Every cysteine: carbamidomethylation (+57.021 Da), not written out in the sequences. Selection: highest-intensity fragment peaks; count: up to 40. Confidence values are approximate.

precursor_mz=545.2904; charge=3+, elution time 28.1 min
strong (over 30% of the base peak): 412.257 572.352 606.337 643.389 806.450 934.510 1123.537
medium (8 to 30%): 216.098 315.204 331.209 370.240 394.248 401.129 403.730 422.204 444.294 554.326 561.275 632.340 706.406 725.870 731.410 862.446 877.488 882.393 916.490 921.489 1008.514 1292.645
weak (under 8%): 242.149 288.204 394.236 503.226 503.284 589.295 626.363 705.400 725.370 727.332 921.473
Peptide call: LAGVGLDSSEVGHPPAK (confidence 99%)
Mods: none | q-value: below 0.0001 | Organism: Caulobacter vibrioides | Neutral mass: 1632.849 Da
Assigned peaks:
242.149 → b3+
315.204 → y3+
394.248 → y4-H2O+
412.257 → y4+
606.337 → y6+
626.363 → b7+
705.400 → y7+
725.370 → y15++
725.870 → y15++ 13C
921.473 → y9+
1008.514 → y10+
1123.537 → y11+

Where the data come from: The sample was taken from Caulobacter vibrioides NA1000. Experimental condition: strain: NA1000; material: whole cells. Enzymatic digestion was performed using trypsin. Analysis was carried out on timsTOF Pro.